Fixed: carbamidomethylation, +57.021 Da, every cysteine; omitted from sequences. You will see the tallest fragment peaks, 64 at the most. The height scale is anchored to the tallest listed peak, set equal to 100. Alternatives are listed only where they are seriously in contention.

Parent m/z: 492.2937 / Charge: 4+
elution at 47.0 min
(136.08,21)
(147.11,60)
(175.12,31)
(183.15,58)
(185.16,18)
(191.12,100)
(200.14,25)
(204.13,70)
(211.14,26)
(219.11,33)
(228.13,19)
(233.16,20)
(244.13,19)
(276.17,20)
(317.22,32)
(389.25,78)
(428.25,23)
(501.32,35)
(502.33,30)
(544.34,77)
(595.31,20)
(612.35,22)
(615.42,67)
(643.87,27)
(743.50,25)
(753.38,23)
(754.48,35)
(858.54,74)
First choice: AFLKSEAHSLKPIVQIGK
P(correct): 0.90
Modifications: none; Monoisotopic mass: 1965.1411 Da; Intensity explained: 47%; Bonds covered: 6 of 17; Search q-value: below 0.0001; Source protein: Ribosome assembly RNA-binding protein YhbY (yhbY, A0AAX1K2U4); Protein's organism: Streptococcus mutans
Peak annotations:
(136.08,21) (?)
(147.11,60) (y1)
(175.12,31) (?)
(183.15,58) (?)
(185.16,18) (?)
(191.12,100) (a2)
(200.14,25) (?)
(204.13,70) (y2)
(211.14,26) (?)
(219.11,33) (b2)
(228.13,19) (?)
(233.16,20) (?)
(244.13,19) (?)
(276.17,20) (?)
(317.22,32) (y3)
(389.25,78) (int. FLK)
(428.25,23) (y4-NH3)
(501.32,35) (?)
(502.33,30) (?)
(544.34,77) (y5)
(595.31,20) (?)
(612.35,22) (?)
(615.42,67) (?)
(643.87,27) (?)
(743.50,25) (?)
(753.38,23) (?)
(754.48,35) (y7)
(858.54,74) (?)

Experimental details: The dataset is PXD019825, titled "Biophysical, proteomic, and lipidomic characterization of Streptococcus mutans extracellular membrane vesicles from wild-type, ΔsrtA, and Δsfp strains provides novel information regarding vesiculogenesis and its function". Sample species: Streptococcus mutans serotype C. Cleaved with trypsin. Measurements were performed with Q Exactive HF as the instrument.